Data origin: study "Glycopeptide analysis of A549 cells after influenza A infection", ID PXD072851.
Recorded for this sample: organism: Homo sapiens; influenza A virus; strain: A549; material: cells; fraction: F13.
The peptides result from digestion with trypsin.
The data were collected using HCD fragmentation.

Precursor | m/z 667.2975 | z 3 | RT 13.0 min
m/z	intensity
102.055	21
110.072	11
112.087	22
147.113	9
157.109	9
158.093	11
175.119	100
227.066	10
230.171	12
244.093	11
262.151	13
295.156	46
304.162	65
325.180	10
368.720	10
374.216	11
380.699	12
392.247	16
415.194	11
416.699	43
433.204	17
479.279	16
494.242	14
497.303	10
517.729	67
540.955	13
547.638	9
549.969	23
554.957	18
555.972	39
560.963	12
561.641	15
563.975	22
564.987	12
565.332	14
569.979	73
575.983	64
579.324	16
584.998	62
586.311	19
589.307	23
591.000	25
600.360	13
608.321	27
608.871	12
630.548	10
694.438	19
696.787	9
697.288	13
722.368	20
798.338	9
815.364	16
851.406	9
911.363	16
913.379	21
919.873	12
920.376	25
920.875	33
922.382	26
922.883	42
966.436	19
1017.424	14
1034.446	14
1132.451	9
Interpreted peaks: 102.055 is imm E, 112.087 is imm R-NH3, 157.109 is y1-H2O, 158.093 is y1-NH3, 175.119 is y1, 244.093 is internal-EN, 295.156 is y4 2+, 304.162 is y2, 392.247 is b1, 415.194 is y3-H2O, 416.699 is y6 2+, 433.204 is y3, 479.279 is b2, 517.729 is y8 2+, 589.307 is y4, 608.321 is b3, 696.787 is y11 2+, 697.288 is y11 2+ isotope, 722.368 is b4, 815.364 is y6-NH3, 851.406 is b5, 913.379 is b13 2+, 966.436 is b6, 1017.424 is y8-NH3, 1034.446 is y8, 1132.451 is y9-NH3
Best match: [TMTpro]-SSENEDSDQDREER (almost certain)
PTMs: a TMTpro tag on the N-terminus
Molecular formula: C70[13C]7H123N23[15N]2O37
Mass error: +1.0 ppm
Explained intensity: 45%
Backbone bonds with an ion: 11 of 13
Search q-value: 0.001
Protein match: Ragulator complex protein LAMTOR1 (LAMTOR1, Q6IAA8)
Location: 6-19
Taxon: Homo sapiens
Measured neutral mass: 1998.871 Da
Termini: one end was not made by the enzyme